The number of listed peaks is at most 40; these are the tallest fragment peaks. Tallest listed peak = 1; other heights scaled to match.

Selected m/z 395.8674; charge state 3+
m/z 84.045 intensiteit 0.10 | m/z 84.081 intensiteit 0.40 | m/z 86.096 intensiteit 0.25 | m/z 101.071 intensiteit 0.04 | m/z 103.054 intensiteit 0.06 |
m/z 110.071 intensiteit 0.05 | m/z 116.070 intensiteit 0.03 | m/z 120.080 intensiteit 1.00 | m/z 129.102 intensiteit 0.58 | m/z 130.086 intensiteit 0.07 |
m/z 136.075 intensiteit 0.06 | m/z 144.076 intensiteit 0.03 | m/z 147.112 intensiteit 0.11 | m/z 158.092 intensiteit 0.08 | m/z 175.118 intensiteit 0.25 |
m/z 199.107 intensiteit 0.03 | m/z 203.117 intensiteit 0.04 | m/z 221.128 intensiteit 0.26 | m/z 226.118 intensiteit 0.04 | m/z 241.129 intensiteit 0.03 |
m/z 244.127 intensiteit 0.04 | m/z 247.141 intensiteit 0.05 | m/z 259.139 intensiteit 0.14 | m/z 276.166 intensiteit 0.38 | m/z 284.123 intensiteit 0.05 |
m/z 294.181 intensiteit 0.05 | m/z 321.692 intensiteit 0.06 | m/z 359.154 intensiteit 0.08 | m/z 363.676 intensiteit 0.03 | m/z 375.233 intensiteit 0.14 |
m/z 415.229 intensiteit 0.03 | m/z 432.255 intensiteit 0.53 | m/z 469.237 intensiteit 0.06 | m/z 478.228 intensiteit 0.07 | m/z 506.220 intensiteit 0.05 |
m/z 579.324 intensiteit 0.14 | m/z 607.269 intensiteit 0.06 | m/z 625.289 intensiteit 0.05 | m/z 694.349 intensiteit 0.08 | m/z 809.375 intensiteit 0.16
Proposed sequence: TFKDDFGVTR (99%)
Molecular formula: C53H80N14O17
Precursor error: -1.9 ppm
Precursor neutral mass: 1184.580 Da
Order not shown by the fragments: T1-F2
What each peak is:
120.080	Imm-F
432.255	y4
84.081	Imm-K-NH3
276.166	y2
221.128	a2
175.118	y1
809.375	y7
375.233	y3
579.324	y5
259.139	y2-NH3
359.154	internal KDD
158.092	y1-NH3
694.349	y6
607.269	b5
469.237	y8++
506.220	internal FKDD
244.127	internal KD
415.229	y4-NH3

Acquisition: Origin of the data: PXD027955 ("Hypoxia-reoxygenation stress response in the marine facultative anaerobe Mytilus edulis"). This sample is of Mytilus edulis origin. The sample: material: digestive gland mitochondria; extract: phosphoprotein enrichment; treatment: hypoxia-reoxygenation (10 min anoxia, 15 min reoxygenation). The proteins underwent trypsin digestion. Measurements were performed with Q Exactive as the instrument.